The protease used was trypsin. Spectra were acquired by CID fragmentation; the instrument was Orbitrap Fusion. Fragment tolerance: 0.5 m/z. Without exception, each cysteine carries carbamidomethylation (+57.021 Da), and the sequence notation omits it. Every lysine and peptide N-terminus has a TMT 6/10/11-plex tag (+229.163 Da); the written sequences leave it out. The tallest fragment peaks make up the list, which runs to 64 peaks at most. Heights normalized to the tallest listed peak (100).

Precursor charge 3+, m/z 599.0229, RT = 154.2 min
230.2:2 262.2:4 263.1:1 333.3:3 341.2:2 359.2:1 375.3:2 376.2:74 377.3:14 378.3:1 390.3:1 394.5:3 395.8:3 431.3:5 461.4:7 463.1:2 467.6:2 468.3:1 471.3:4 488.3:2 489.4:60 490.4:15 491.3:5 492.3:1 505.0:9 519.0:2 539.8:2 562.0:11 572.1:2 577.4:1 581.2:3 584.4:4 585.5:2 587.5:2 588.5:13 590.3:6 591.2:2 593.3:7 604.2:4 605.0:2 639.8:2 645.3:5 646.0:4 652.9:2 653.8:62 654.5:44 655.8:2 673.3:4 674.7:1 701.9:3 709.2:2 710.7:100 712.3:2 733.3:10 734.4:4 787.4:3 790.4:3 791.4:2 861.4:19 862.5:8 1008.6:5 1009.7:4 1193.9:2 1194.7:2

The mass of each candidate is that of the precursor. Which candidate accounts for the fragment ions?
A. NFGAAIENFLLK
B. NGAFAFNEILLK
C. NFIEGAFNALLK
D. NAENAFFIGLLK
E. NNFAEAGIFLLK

C (NFIEGAFNALLK). The matched b and y ions number 7 for A, 4 for B, 14 for C, 3 for D and 6 for E.

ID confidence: 99%
Explained peaks:
376.2 y1
489.4 y2
673.3 y4
787.4 y5
394.5 y5^2
604.2 b3
733.3 b4
790.4 b5
861.4 b6
431.3 b6^2
1008.6 b7
505.0 b7^2
562.0 b8^2
653.8 b10^2
710.7 b11^2
471.3 y2-H2O
584.4 y3-H2O
588.5 b9-H2O^2
377.3 y1+i
490.4 y2+i
605.0 b3+i
734.4 b4+i
862.5 b6+i
1009.7 b7+i